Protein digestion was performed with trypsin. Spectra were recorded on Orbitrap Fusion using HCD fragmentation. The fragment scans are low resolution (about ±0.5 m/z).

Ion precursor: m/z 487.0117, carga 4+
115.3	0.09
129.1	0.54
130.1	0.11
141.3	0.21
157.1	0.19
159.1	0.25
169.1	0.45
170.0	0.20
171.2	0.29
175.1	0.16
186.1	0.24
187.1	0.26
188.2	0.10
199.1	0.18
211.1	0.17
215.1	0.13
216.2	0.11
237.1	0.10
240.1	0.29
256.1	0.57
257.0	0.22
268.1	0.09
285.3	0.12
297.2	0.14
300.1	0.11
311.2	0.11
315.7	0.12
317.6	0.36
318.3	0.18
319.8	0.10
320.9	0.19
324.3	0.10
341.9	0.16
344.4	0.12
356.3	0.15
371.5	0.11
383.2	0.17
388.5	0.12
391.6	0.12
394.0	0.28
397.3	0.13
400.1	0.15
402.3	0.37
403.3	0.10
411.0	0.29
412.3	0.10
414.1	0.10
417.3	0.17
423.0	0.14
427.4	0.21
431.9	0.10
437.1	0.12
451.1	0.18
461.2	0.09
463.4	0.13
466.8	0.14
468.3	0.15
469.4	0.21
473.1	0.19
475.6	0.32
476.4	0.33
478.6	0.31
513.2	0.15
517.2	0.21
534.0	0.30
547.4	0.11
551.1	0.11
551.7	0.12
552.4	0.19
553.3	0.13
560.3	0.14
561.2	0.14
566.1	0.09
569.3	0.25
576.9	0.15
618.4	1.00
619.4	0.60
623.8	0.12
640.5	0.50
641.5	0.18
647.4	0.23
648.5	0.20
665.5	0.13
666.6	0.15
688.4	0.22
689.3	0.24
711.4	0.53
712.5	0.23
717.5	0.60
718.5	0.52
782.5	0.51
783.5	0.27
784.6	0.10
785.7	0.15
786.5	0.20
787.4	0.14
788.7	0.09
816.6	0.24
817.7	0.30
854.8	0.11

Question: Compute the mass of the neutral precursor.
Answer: Mass (neutral) 1944.018 Da, computed as (m/z − 1.00728) × 4.

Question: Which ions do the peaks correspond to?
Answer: [(175.1, "y1"), (468.3, "y4"), (569.3, "y5"), (640.5, "y6"), (711.4, "y7"), (782.5, "y8"), (427.4, "y9^2+"), (475.6, "y10^2+"), (317.6, "y10^3+"), (576.9, "y12^2+"), (215.1, "b2"), (552.4, "b5"), (665.5, "b6"), (256.1, "y2-H2O"), (187.1, "a2"), (641.5, "y6 isotope"), (712.5, "y7 isotope"), (783.5, "y8 isotope")]

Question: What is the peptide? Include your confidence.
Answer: TIHVTLQSDPAAAATGHVR
Confidence: 99%

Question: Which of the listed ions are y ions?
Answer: y1, y4, y5, y6, y7, y8, y9, y10 and y12.